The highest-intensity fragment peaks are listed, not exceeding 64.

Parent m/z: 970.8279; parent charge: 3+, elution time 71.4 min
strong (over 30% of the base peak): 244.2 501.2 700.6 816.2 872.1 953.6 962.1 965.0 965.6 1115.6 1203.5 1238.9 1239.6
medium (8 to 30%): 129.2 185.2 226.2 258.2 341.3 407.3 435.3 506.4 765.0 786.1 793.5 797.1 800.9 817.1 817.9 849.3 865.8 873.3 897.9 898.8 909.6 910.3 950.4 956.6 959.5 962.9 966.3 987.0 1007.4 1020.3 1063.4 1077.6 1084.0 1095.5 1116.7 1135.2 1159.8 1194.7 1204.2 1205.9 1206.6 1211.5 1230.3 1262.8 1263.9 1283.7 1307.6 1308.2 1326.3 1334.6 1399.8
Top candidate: ALLHASEAFEEANKHFSELGIDVGTPK
ID confidence: 0.99
Formula: C130H200N34O42 | Monoisotopic mass: 2909.4559 Da | Explained intensity: 53% | Cleavages seen: 14 of 26 | Neutral mass: 2909.462 Da | Order taken from the database: A1-L2, F9-K14, S17-L19, G20-D22, V23-G24, P26-K27
What each peak is: [(872.1, "y24+++"), (965.0, "precursor-H2O+++"), (1238.9, "y23++"), (700.6, "y13++"), (816.2, "b15-H2O++"), (1203.5, "y22++"), (501.2, "y5+"), (1115.6, "y11+"), (244.2, "y2+"), (1205.9, "b22++"), (506.4, "b5+"), (1262.8, "y12+"), (1307.6, "y24++"), (909.6, "y25+++"), (1095.5, "y20++"), (1334.6, "b25++"), (407.3, "a4+"), (1063.4, "b19++"), (185.2, "b2+"), (435.3, "b4+"), (226.2, "y2-H2O+"), (793.5, "b8+"), (1116.7, "y11+ isotope"), (1159.8, "y21++"), (1283.7, "b24++"), (1399.8, "y13+")]

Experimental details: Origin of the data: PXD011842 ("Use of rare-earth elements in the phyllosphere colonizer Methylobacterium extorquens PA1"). The sample was prepared from Methylorubrum extorquens PA1. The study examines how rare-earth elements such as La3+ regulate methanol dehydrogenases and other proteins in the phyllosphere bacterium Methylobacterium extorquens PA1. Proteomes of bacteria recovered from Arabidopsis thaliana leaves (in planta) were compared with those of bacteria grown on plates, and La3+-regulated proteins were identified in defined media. Recorded for this sample: strain: PA1; material: bacterial cells; setting: in planta (Arabidopsis thaliana phyllosphere). The protease used was trypsin. Spectra were recorded on Orbitrap Fusion using HCD fragmentation. Fragment masses are of low resolution, good to about 0.5 m/z.